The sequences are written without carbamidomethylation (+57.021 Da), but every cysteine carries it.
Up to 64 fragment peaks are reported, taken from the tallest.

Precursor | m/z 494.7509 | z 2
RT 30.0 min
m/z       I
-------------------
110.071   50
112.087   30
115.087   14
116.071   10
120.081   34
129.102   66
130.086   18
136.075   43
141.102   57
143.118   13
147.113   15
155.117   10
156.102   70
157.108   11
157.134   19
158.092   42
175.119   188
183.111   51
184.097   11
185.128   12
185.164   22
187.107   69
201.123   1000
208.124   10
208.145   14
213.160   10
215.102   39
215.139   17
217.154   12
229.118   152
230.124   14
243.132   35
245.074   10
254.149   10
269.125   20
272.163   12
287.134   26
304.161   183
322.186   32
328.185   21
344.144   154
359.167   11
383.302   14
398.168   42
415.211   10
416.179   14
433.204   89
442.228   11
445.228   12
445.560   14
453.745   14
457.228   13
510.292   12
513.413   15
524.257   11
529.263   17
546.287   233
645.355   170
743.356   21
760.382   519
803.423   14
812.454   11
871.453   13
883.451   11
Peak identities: 112.087 -> immonium R-NH3, 157.108 -> y1-H2O, 158.092 -> y1-NH3, 175.119 -> y1, 185.164 -> VI-CO internal, 187.107 -> DV-CO internal, 201.123 -> a2, 213.160 -> VI internal, 215.102 -> DV internal, 215.139 -> IE-CO internal, 229.118 -> b2, 243.132 -> IE internal, 287.134 -> y2-NH3, 304.161 -> y2, 328.185 -> IDV internal, 344.144 -> b3, 416.179 -> y3-NH3, 433.204 -> y3, 457.228 -> DVIE internal, 529.263 -> y4-NH3, 546.287 -> y4, 645.355 -> y5, 743.356 -> y6-NH3, 760.382 -> y6
Potential peptides:
#1 DIDVIEER (99%)
Molecular formula: C41H69N11O17
Mass error: -0.0 ppm
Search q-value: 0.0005
Residues whose order the peaks leave open: D1-I2

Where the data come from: The proteins underwent trypsin digestion. Acquisition details: instrument Q Exactive, fragmentation HCD.